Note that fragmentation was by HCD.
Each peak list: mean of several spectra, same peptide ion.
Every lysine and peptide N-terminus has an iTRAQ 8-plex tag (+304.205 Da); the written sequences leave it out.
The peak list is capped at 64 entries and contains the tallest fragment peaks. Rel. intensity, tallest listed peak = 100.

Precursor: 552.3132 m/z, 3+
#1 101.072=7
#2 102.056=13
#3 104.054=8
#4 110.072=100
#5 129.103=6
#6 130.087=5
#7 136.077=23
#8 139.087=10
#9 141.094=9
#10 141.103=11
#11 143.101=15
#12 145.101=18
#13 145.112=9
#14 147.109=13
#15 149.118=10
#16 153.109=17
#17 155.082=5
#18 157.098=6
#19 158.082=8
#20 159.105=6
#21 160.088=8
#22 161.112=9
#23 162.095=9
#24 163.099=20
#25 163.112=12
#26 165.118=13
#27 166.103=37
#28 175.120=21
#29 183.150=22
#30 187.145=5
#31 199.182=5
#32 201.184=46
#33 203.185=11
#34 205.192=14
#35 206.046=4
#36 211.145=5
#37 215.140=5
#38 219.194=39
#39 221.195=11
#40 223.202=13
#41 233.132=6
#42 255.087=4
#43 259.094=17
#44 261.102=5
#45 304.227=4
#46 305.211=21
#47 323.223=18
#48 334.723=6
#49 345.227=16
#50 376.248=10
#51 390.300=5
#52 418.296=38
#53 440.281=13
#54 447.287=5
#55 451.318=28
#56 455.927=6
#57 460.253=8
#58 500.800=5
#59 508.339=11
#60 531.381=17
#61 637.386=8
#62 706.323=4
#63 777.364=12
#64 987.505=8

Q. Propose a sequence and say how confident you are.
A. LIHPIAMDDGLR - almost certain, 99%

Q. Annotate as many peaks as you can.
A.
Imm-H	110.072
b1	418.296
y1	175.120
cleaved tag	305.211
b2	531.381
y3	345.227
y7	777.364
Imm-M	104.054
y4	460.253
y9	987.505
b3++	334.723
a1	390.300
y6	706.323

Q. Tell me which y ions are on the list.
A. y1, y3, y4, y6, y7 and y9.

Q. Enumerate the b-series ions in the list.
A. b1, b2 and b3.

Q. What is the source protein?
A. Elongation factor Tu 2 (tufB, P0CE48), residues 363 to 374; it is shared, with other genes numbering 1.